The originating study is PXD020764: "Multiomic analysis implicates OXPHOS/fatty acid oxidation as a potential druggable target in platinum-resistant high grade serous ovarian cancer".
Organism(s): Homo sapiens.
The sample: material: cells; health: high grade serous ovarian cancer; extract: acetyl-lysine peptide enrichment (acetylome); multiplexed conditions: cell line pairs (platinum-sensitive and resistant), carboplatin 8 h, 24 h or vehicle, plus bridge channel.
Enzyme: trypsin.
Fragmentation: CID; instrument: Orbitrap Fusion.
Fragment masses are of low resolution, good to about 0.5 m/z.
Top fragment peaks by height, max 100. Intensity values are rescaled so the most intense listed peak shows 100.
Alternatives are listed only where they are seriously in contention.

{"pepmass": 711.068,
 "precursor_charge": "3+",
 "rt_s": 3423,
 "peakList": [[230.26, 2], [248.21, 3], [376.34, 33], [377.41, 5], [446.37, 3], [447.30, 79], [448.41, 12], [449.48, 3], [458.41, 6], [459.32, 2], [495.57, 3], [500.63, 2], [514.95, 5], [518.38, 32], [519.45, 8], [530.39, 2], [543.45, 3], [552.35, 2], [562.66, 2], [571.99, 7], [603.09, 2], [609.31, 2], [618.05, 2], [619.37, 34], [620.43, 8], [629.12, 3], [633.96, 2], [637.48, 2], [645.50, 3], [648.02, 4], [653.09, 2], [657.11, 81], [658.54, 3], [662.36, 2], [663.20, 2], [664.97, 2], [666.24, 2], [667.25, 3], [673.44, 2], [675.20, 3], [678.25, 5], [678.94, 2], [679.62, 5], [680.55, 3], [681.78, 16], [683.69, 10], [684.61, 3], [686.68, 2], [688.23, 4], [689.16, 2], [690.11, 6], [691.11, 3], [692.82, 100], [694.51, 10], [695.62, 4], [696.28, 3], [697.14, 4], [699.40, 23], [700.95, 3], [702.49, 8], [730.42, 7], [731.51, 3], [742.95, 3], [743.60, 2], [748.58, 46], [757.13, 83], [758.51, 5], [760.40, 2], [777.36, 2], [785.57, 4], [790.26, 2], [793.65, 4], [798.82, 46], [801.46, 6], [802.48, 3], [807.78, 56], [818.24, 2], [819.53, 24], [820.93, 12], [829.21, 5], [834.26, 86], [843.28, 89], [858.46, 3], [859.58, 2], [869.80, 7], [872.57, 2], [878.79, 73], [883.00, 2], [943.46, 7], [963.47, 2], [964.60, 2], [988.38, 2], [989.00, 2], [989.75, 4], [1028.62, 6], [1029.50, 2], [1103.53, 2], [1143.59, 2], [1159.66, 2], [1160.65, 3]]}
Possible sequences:
1) [+229.1629]-HYGGLTGLNK[+42.0106]AETAAK[+229.1629] (prob. 0.99)
Mods: a TMT 6/10/11-plex tag on the N-terminus, acetylation on K10 and a TMT 6/10/11-plex tag on K16; Elemental formula: C89[13C]8H157N23[15N]2O28; Calculated monoisotopic mass: 2130.1839 Da; Share of listed intensity explained: 66%; Bond coverage: 10 of 15; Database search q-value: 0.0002; Neutral mass: 2130.182 Da; Order not shown by the fragments: Y2-T6, G7-L8
Interpreted peaks:
b11++: 692.82
b14++: 843.28
b12++: 757.13
b10++: 657.11
y2: 447.30
b15++: 878.79
b13++: 807.78
y5: 748.58
y4: 619.37
y1: 376.34
y3: 518.38
y6: 819.53
y2 isotope: 448.41
b11-H2O++: 683.69
y3 isotope: 519.45
y4 isotope: 620.43
y5-H2O: 730.42
b8: 1028.62
y1 isotope: 377.41
y7: 989.75
b6: 858.46
b8 isotope: 1029.50
y10++: 637.48
y8++: 552.35
y15++: 883.00
b6 isotope: 859.58